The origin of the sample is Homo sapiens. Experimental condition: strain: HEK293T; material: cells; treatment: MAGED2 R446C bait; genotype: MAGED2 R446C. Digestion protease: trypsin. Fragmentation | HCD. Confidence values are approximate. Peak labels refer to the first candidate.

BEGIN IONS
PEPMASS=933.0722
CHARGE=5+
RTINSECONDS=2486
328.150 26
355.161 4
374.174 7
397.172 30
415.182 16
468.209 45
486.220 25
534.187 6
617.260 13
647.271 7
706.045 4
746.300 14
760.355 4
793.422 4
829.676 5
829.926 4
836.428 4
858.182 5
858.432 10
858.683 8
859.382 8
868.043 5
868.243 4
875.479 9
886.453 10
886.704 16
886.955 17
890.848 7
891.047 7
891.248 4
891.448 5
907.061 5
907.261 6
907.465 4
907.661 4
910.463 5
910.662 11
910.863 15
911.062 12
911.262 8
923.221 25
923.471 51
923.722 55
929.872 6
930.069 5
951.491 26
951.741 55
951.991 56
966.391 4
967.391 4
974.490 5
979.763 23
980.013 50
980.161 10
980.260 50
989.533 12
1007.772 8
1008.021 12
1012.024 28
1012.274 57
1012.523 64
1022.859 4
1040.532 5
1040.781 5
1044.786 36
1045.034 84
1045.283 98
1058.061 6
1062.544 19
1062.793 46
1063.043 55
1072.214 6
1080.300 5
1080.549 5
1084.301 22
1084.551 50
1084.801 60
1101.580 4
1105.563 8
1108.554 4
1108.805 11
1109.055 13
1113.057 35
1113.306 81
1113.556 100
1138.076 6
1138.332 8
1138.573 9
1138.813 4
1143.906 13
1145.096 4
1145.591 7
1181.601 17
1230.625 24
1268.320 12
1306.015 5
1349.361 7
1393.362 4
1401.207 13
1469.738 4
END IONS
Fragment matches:
y6 793.422
y14²⁺ 875.479
y16²⁺ +ID 989.533
y17²⁺ +H 1058.061
y18²⁺ +S 1101.580
y19²⁺ +S 1145.096
y24²⁺ 1401.207
y25²⁺ +H 1469.738
y25³⁺ 980.161
y26³⁺ +K 1022.859
y28³⁺ +TF 1105.563
y29³⁺ +D 1143.906
y30³⁺ +L 1181.601
y31³⁺ +F 1230.625
y32³⁺ +L 1268.320
y33³⁺ +L 1306.015
y39⁵⁺ 910.463
b3 +[Acetyl]-AVD 328.150
b4 +S 415.182
b5 +A 486.220
b6 +M 617.260
b7 +E 746.300
b8 +L 859.382
b30³⁺ 1138.573
b4-H2O 397.172
b5-H2O 468.209
y39⁵⁺+i 910.662
y39⁵⁺+2i 910.863
y39⁵⁺+3i 911.062
y19²⁺+i 1145.591
Proposed sequence: [Acetyl]-AVDSAMELLFLDTFKHPSAEQSSHIDVVRFPC[Carbamidomethyl]VVYINEVR (0.99)
PTMs: acetylation on the N-terminus and carbamidomethylation on C32 | Elemental formula: C209H322N54O63S2 | Monoisotopic mass: 4660.3094 Da | Precursor mass error: +3.3 ppm | Share of listed intensity explained: 20% | From protein: Protein virilizer homolog (VIRMA, Q69YN4) | Protein's organism: Homo sapiens | Residues whose order the peaks leave open: V2-D3, T13-F14, P17-Q21, I25-D26, V27-F30, P31-V34, Y35-R40